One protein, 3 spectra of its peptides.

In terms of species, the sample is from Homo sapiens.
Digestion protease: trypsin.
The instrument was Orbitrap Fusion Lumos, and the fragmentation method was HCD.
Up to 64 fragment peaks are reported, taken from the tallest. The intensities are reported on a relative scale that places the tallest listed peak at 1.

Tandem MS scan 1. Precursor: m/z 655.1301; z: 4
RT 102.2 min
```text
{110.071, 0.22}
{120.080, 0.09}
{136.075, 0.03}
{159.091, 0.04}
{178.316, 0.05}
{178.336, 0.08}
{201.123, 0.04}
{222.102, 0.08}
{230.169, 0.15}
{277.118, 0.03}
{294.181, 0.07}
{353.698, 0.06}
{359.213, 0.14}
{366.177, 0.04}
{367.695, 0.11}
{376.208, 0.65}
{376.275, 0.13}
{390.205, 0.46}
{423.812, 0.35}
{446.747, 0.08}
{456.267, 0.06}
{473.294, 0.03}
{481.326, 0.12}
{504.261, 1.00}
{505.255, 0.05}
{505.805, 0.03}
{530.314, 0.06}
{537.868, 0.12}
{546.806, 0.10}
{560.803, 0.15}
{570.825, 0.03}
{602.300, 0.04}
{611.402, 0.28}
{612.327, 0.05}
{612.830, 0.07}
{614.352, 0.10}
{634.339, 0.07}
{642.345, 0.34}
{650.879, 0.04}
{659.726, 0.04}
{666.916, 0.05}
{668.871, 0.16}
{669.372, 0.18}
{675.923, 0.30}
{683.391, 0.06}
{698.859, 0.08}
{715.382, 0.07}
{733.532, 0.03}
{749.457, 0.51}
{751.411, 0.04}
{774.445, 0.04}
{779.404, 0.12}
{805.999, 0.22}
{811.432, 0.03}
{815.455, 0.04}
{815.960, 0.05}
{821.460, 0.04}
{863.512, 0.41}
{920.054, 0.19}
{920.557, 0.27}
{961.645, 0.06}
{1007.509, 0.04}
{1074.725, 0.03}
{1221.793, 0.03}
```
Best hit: (tmt)-EPWHLDIFEFLDLK(tmt)K(tmt) 99%
Peak annotations:
110.071	H immonium
120.080	F immonium
159.091	W immonium
230.169	intact tag
277.118	int FE
359.213	b1
366.177	int HLD
376.275	y1
390.205	b4^2
423.812	y3^2
446.747	b5^2
456.267	b2
481.326	y4^2
504.261	b6^2
537.868	y5^2
560.803	b7^2
611.402	y6^2
614.352	a3
634.339	b8^2
642.345	b3
650.879	p-17^4
666.916	y7-18^2
675.923	y7^2
698.859	b9^2
733.532	y2
749.457	y8^2
751.411	a4
779.404	b4
805.999	y9^2
863.512	y10^2
920.054	y11^2
920.557	y11^2 M+1
961.645	y4
1007.509	b6
1074.725	y5
1221.793	y6

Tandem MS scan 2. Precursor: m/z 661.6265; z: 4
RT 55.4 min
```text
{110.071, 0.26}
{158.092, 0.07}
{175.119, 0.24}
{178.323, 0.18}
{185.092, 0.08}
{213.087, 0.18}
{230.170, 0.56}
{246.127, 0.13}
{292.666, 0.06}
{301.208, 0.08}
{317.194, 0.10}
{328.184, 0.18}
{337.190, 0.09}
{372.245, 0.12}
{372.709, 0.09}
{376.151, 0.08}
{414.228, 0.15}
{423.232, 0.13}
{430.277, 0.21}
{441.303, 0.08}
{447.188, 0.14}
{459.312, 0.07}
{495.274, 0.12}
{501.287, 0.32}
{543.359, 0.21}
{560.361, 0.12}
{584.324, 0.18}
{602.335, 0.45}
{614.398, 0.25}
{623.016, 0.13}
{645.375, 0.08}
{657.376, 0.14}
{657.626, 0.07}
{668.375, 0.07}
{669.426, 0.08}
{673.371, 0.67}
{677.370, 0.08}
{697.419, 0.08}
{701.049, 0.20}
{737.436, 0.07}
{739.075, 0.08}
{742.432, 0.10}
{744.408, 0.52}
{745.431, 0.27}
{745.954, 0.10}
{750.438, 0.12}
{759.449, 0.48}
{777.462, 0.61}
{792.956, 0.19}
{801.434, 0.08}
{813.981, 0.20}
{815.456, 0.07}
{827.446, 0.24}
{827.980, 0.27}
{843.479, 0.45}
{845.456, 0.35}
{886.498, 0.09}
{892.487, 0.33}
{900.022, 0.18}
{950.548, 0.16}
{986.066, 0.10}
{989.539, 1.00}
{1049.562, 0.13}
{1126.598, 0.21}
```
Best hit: (tmt)-AAETAATLTTK(tmt)HPDYAILAAR 99%
Peak annotations:
110.071	H immonium
158.092	y1-17
175.119	y1
185.092	int PD-28
213.087	int PD
230.170	intact tag
301.208	b1
317.194	y3
372.245	b2
376.151	int PDY
430.277	y4
441.303	int TK(tmt)-18
447.188	int PDYA
459.312	int TK(tmt)
495.274	y9^2
501.287	b3
543.359	y5
560.361	int TTK(tmt)
584.324	b4-18
602.335	b4
614.398	y6
623.016	b14^3
645.375	a5
657.376	p-17^4
657.626	p-17^4 M+1
673.371	b5
677.370	b15^3
697.419	int TTK(tmt)H
701.049	b16^3
742.432	y11^2
744.408	b6
750.438	b11-18^2
759.449	b11^2
777.462	y7
792.956	y12^2
827.446	b7-18
827.980	b12^2
843.479	y13^2
845.456	b7
892.487	y8
900.022	y14^2
950.548	y15^2
986.066	y16^2
989.539	y9
1126.598	y10

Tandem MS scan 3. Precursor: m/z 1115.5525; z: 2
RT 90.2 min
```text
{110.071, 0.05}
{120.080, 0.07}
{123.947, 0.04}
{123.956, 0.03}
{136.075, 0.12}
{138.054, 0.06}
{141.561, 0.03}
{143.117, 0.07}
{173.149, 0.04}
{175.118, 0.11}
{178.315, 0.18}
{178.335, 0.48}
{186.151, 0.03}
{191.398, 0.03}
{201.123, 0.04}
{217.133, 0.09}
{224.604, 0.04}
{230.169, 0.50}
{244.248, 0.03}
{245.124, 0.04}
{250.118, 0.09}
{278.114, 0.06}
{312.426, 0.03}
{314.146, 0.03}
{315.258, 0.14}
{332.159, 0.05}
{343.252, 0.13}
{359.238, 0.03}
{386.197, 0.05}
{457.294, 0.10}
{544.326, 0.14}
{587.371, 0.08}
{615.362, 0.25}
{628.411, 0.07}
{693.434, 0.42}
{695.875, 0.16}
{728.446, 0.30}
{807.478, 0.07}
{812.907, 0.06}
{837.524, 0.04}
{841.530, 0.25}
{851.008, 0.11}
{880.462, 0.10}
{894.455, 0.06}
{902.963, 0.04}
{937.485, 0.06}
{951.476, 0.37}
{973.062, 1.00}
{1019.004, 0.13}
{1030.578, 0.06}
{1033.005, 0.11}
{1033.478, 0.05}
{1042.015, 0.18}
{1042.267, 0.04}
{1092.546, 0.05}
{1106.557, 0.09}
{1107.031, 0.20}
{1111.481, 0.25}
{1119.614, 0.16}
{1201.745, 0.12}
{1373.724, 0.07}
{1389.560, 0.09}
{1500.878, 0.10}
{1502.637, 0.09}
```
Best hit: (tmt)-LNSAIIYDRDFSYNYF 99%
Peak annotations:
120.080	F immonium
136.075	Y immonium
230.169	intact tag
315.258	a1
343.252	b1
386.197	int NSAI
457.294	b2
544.326	b3
587.371	a4
615.362	b4
695.875	b10^2
728.446	b5
841.530	b6
894.455	b13^2
951.476	b14^2
1033.005	b15^2
1107.031	p-17^2
1111.481	y8
1119.614	b8
1373.724	b10-17
1389.560	y10
1502.637	y11

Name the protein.
Ribonucleoside-diphosphate reductase large subunit (RRM1, P23921).

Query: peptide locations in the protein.
AAETAATLTTKHPDYAILAAR (60-80), LNSAIIYDRDFSYNYF (131-146), EPWHLDIFEFLDLKK (302-316).

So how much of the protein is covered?
Coverage 7% (52/792 residues).